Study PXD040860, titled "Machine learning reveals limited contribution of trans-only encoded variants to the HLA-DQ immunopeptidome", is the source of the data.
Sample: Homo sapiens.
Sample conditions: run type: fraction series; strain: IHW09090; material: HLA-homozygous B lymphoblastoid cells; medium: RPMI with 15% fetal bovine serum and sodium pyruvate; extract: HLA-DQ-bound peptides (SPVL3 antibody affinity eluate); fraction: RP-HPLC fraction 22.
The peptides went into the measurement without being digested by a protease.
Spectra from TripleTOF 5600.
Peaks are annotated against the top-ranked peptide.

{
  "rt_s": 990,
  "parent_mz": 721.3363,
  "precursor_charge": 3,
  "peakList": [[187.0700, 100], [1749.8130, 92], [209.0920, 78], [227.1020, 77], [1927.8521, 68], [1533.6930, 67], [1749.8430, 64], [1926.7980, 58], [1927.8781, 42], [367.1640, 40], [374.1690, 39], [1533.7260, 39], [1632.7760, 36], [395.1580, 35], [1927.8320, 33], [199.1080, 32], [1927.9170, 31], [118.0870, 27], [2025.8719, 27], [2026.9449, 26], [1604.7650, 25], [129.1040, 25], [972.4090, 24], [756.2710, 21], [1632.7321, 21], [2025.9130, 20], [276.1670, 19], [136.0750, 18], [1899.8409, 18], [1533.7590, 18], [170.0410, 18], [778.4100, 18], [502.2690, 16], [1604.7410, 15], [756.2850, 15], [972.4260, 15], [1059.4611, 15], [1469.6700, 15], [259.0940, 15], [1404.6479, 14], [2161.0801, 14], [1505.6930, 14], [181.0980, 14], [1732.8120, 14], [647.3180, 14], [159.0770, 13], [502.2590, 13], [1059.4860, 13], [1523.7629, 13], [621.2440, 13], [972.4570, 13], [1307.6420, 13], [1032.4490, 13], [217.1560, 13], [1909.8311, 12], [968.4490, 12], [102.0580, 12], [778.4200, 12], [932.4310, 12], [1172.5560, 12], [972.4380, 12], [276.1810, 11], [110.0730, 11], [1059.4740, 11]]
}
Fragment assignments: imm(H) (110.0730) | y1+ (118.0870) | imm(Y) (136.0750) | a2+ (199.1080) | b2-H2O+ (209.0920) | y2+ (217.1560) | b2+ (227.1020) | int PEF (374.1690) | b4-H2O+ (395.1580) | int PEFK (502.2690) | b6-H2O+ (621.2440) | int PEFKYI (778.4200) | y17++ (968.4490) | y9+ (972.4260) | b9-H2O+ (1059.4740) | b10-H2O+ (1172.5560) | y15-NH3+ (1732.8120) | y15+ (1749.8130) | b17-H2O+ (1927.8320)
Suggested sequence: EPGEPEFKYIGNM[+15.9949]HGNEVV, 90%
Calculated monoisotopic mass: 2160.9786 Da | Mass error: +3.9 ppm | Intensity explained: 33% | Bonds covered: 5 of 18 | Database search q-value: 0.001 | Source protein: Carboxypeptidase D (CPD, O75976) | Protein's organism: Homo sapiens | Order not shown by the fragments: E1-P2, G3-E4, P5-I10, G11-E17